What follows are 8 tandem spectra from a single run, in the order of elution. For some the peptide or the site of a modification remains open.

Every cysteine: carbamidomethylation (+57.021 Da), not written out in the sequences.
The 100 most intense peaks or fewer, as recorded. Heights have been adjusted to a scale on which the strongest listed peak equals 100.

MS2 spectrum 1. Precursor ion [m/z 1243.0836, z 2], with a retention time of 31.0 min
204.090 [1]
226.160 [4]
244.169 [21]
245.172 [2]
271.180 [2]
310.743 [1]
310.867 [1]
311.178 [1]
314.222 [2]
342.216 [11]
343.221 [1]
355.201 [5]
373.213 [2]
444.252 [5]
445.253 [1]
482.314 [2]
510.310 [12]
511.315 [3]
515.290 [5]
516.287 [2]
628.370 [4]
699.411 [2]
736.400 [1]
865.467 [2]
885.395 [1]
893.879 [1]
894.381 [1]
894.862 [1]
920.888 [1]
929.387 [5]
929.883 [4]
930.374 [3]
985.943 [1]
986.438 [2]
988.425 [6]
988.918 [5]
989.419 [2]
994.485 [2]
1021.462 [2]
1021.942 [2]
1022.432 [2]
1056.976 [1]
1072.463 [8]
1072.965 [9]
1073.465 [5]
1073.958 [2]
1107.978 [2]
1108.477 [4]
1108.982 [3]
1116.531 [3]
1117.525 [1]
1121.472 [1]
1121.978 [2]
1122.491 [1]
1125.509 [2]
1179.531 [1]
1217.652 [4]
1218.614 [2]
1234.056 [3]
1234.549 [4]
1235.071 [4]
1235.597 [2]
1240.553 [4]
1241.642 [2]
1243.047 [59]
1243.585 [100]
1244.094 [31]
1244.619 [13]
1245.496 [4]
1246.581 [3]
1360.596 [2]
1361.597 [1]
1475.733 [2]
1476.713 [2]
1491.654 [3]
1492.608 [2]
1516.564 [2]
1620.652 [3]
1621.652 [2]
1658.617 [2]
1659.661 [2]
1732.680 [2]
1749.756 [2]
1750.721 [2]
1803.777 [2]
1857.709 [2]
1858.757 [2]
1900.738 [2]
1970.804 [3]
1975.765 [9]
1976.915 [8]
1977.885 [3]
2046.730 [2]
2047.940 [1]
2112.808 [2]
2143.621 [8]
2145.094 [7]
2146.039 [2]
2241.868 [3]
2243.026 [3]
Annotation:
y2	244.169
y3	373.213
y4	444.252
y5	515.290
y6	628.370
y7	699.411
y10	1116.531
y12	1360.596
y13	1491.654
y15	1749.756
y17²⁺	988.425
y19²⁺	1072.463
y20²⁺	1107.978
b3	271.180
b4	342.216
b6	510.310
b8	736.400
b10	994.485
b11	1125.509
b12	1240.553
b16²⁺	893.879
b17²⁺	929.387
b18²⁺	985.943
b19²⁺	1021.462
b20²⁺	1056.976
b21²⁺	1121.472
y3-H2O	355.201
y15-NH3	1732.680
b11-NH3	1108.477
b17-NH3²⁺	920.888
a4	314.222
a6	482.314
precursor-H2O²⁺	1234.056
y2 M+1	245.172
b4 M+1	343.221
y4 M+1	445.253
b6 M+1	511.315
b16²⁺ M+1	894.381
b17²⁺ M+1	929.883
b18²⁺ M+1	986.438
y17²⁺ M+1	988.918
y17²⁺ M+2	989.419
y19²⁺ M+1	1072.965
y19²⁺ M+2	1073.465
y19²⁺ M+3	1073.958
y10 M+1	1117.525
b21²⁺ M+1	1121.978
precursor-H2O²⁺ M+1	1234.549
y12 M+1	1361.597
Proposed peptide: KAAAPAPEEEMDECEQALAAEPK (99%)
Calculated monoisotopic mass: 2484.1149 Da
Neutral mass: 2484.153 Da

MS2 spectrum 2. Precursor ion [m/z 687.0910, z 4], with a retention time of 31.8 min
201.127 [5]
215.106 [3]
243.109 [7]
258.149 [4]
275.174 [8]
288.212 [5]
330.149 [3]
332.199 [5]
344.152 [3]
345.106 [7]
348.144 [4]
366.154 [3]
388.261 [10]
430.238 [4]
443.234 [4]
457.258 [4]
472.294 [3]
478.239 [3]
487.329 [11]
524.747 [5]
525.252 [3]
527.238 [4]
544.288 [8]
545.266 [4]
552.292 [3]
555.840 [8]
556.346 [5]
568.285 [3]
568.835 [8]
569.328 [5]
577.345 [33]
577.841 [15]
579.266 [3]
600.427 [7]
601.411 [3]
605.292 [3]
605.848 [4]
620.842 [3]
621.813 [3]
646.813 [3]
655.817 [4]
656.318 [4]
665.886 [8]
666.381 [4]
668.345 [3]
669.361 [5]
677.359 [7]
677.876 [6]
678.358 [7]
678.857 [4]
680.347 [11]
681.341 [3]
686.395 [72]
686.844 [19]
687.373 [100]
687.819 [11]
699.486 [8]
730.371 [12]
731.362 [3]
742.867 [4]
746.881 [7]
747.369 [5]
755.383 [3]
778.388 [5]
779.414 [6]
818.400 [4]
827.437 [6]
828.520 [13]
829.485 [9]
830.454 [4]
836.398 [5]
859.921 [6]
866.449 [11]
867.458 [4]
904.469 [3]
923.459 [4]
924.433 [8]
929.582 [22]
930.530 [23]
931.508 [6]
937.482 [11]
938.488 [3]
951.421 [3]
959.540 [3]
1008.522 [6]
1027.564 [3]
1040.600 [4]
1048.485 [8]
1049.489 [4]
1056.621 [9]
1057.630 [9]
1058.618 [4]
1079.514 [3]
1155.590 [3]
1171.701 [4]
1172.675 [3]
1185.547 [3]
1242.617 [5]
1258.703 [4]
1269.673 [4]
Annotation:
y2	275.174
y3	388.261
y8	1008.522
y9	1155.590
y2-NH3	258.149
Proposed peptide: TICTKSQPNLDTCAFHEQPELQK (60%); or something else (40%)
Neutral mass: 2744.335 Da

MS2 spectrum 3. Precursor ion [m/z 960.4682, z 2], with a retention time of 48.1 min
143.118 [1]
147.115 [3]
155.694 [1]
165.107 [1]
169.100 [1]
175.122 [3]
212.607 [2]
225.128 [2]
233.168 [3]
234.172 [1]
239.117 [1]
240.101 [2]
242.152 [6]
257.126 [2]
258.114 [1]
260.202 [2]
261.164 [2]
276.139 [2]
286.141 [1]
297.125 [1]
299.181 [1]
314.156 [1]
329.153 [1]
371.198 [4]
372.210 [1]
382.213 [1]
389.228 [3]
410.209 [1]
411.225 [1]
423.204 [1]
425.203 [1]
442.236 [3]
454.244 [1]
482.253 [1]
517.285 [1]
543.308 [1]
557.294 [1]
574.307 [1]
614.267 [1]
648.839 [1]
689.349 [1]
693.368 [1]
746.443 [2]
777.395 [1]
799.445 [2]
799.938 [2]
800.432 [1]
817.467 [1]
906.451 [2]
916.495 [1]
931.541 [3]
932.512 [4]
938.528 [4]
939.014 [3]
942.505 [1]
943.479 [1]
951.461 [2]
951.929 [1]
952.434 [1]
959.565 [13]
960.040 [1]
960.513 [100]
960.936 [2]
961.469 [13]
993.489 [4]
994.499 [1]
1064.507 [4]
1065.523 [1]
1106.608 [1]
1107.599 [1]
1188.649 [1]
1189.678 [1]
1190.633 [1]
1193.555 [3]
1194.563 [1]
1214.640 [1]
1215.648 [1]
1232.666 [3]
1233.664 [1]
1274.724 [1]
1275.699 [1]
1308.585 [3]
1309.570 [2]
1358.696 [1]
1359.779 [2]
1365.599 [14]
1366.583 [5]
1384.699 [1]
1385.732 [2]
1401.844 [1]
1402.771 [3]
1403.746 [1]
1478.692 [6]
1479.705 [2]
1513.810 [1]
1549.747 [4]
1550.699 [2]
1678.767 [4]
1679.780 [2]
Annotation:
y1	175.122
y6	777.395
y7	906.451
y8	993.489
y9	1064.507
y10	1193.555
y11	1308.585
y12	1365.599
y13	1478.692
y14	1549.747
y15	1678.767
b2	242.152
b3	371.198
b4	442.236
b2-NH3	225.128
b4-NH3	425.203
precursor-H2O²⁺	951.461
precursor-NH3²⁺	951.929
int LGD	286.141
precursor-NH3²⁺ M+1	952.434
y8 M+1	994.499
y10 M+1	1194.563
y13 M+1	1479.705
y15 M+1	1679.780
Proposed peptide: LQEALGDEASECSELLR (99%)
Calculated monoisotopic mass: 1918.8942 Da
Neutral mass: 1918.922 Da

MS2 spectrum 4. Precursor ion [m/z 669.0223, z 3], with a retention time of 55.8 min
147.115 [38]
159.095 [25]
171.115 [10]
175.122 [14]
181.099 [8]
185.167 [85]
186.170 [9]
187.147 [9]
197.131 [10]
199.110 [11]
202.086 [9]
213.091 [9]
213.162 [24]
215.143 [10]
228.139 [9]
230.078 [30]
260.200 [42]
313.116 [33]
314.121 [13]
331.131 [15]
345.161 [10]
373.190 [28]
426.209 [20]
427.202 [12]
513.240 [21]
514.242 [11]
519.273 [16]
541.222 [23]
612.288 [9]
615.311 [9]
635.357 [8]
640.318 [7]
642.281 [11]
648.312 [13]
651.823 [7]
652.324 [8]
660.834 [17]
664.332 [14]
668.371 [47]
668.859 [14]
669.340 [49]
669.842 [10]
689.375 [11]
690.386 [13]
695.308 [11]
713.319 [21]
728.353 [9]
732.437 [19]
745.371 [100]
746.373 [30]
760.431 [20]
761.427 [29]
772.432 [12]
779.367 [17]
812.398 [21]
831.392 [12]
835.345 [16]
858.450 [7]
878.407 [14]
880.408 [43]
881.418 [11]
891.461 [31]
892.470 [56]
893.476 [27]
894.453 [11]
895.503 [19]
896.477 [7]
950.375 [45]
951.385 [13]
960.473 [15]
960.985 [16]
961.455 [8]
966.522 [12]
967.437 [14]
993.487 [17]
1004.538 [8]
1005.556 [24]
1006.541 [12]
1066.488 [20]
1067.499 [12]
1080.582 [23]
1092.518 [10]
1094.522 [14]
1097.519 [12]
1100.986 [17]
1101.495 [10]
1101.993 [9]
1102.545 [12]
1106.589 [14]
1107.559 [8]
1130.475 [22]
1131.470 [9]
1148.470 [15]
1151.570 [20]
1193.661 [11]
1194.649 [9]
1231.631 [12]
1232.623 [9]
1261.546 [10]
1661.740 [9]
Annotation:
y1	147.115
y6	732.437
y7	895.503
y9	1080.582
y10	1193.661
b2	199.110
b6	642.281
b7	713.319
b8	812.398
b2-H2O	181.099
b7-H2O	695.308
a2	171.115
Proposed peptide: TPEDAQAVINAYTEINKK (90%)
Calculated monoisotopic mass: 2004.0164 Da
Neutral mass: 2004.045 Da

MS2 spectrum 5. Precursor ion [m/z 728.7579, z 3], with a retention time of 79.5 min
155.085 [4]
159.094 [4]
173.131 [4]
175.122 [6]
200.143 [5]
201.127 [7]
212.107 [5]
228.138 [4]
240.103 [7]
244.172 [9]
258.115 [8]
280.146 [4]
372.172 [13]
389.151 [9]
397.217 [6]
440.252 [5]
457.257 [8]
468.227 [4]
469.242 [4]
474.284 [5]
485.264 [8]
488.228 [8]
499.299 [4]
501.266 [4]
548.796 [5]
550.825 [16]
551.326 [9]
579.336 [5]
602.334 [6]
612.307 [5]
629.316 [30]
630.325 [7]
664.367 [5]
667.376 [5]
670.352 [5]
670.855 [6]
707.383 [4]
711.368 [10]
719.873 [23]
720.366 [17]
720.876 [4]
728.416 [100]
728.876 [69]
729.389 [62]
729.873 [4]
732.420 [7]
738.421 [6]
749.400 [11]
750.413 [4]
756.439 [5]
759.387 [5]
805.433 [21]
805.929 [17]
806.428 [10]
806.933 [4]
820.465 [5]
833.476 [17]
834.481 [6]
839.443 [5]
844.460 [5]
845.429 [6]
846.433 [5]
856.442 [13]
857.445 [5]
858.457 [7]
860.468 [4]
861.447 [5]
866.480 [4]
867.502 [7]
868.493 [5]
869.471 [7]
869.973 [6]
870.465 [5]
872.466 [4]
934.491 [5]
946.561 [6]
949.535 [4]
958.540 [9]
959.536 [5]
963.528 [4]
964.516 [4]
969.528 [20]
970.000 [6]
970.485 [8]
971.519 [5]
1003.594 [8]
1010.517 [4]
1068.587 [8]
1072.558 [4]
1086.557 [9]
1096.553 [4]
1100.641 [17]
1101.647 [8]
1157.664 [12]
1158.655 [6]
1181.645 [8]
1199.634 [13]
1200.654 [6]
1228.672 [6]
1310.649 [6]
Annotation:
y7	732.420
y8	833.476
y9	946.561
y10	1003.594
y11	1100.641
y11²⁺	550.825
y12	1157.664
y12²⁺	579.336
y13	1228.672
y16²⁺	750.413
b2	201.127
b9	756.439
b14	1181.645
b5-H2O	440.252
b8-H2O	667.376
b9-H2O	738.421
a2	173.131
y11²⁺ M+1	551.326
y8 M+1	834.481
y11 M+1	1101.647
Proposed peptide: LSGTVGVAAVTAGPGLTNTVTAVK (90%)
Calculated monoisotopic mass: 2183.2161 Da
Neutral mass: 2183.252 Da
Likely co-fragmented peptide: DICVIQVPPEMR (2+), giving b3 389.151, y7 856.442, y8 969.528, y9 1068.587

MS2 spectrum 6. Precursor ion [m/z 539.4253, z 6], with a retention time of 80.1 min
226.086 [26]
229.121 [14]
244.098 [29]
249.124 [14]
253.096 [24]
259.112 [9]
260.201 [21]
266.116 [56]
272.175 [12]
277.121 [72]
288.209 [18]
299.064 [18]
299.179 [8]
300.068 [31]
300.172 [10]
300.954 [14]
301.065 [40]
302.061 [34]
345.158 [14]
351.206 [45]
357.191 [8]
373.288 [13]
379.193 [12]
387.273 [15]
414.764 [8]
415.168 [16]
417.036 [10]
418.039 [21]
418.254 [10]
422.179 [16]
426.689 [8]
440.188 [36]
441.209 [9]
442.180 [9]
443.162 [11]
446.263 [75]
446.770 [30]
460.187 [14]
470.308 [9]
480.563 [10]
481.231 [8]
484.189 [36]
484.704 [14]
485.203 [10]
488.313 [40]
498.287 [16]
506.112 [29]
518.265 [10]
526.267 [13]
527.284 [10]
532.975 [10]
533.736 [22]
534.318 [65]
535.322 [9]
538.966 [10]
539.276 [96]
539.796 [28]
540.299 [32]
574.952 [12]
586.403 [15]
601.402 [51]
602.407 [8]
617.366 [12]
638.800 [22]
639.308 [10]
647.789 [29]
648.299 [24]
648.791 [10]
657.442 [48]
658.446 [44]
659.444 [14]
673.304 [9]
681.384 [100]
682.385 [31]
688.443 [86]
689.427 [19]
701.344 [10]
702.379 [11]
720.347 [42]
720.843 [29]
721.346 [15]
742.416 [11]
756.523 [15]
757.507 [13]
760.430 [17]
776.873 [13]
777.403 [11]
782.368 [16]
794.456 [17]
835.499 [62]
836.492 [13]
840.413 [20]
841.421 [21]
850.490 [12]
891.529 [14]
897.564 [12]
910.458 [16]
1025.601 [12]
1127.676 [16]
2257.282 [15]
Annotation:
y2	288.209
y6	782.368
y7	910.458
y10²⁺	638.800
y11²⁺	720.347
y11³⁺	480.563
y12²⁺	776.873
b2	253.096
b8²⁺	484.189
b9²⁺	533.736
b11²⁺	647.789
y10²⁺ M+1	639.308
y11²⁺ M+1	720.843
y11²⁺ M+2	721.346
Proposed peptide: DHMVTMHDVLDAQWLYDNHKDESYLR (90%)
Calculated monoisotopic mass: 3230.4550 Da
Neutral mass: 3230.508 Da

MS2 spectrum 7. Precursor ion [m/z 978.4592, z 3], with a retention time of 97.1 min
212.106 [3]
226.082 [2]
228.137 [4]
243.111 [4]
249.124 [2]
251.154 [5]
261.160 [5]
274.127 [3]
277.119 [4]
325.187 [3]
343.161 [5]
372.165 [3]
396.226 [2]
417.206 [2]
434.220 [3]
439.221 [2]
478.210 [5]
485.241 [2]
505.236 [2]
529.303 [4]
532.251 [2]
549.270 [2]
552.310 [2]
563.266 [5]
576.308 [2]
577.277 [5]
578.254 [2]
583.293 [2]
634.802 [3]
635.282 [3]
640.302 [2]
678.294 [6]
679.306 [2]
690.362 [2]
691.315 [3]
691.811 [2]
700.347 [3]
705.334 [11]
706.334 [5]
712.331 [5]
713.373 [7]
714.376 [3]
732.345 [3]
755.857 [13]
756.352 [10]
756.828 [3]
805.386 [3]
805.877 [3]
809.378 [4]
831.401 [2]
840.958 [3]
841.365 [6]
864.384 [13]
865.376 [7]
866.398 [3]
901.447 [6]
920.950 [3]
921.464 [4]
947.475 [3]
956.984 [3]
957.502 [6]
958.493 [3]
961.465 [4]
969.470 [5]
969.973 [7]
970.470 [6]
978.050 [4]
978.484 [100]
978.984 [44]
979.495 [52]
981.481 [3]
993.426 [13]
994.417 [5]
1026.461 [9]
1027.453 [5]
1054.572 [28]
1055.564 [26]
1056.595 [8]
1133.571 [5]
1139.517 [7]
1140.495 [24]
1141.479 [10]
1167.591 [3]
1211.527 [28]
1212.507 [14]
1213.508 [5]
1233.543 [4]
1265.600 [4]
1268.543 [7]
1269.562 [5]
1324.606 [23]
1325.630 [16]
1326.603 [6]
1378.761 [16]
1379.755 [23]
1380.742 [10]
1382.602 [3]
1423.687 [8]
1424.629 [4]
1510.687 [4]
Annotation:
y3	434.220
y4	563.266
y5	678.294
y6	864.384
y7	993.426
y8	1140.495
y9	1211.527
y10	1324.606
y11	1423.687
y11²⁺	712.331
b2	251.154
b7	841.365
b10	1139.517
b11	1268.543
b12	1382.602
b13	1510.687
b14²⁺	805.386
b18-H2O²⁺	1026.461
int QLEN	485.241
Proposed peptide: LHACTEEGQLENQVIAFEWDEMQR (99%)
Calculated monoisotopic mass: 2932.3120 Da
Neutral mass: 2932.356 Da

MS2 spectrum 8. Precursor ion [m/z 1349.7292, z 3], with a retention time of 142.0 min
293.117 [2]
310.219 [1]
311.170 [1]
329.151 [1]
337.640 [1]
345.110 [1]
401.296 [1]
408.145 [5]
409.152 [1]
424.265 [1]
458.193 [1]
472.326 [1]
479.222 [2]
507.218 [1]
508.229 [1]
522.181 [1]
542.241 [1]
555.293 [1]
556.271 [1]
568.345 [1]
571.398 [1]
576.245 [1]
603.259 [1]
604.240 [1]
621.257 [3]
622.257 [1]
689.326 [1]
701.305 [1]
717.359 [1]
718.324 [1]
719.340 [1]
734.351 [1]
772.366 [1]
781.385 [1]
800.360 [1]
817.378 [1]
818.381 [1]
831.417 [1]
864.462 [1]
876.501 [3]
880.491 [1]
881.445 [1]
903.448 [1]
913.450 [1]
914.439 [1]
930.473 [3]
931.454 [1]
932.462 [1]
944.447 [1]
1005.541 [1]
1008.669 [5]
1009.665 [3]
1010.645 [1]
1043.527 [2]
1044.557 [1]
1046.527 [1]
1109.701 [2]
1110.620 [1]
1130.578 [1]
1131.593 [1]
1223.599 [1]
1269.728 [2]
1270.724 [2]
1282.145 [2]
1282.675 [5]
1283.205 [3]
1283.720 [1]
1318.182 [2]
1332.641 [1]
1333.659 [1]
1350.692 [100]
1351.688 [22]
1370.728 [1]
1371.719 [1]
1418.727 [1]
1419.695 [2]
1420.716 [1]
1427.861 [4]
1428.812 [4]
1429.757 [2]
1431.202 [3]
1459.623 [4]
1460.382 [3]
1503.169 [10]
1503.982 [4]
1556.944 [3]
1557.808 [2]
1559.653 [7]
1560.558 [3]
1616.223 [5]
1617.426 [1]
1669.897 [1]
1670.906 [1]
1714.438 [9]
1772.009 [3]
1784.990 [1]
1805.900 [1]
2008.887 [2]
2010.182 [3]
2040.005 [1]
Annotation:
y3	401.296
y4	472.326
y5	571.398
y9	1008.669
y10	1109.701
y11	1269.728
y15	1669.897
b2	293.117
b3	408.145
b4	507.218
b5	621.257
b7	817.378
b8	930.473
b9	1043.527
b10	1130.578
b5-NH3	604.240
b7-NH3	800.360
b8-NH3	913.450
b3 M+1	409.152
b5 M+1	622.257
b7 M+1	818.381
y9 M+1	1009.665
y11 M+1	1270.724
y15 M+1	1670.906
Proposed peptide: YEDVNPVLLSGPEAPWRDPELLEGTCTPVQLVALIR (90%)
Calculated monoisotopic mass: 4046.0823 Da
Neutral mass: 4046.166 Da

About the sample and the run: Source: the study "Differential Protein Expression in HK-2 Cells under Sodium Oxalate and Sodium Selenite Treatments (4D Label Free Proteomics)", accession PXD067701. Material from Homo sapiens was analysed. Sample conditions: strain: HK-2; material: cells; treatment: sodium oxalate. Protein cleavage by trypsin. Which instrument and fragmentation? Q Exactive and HCD.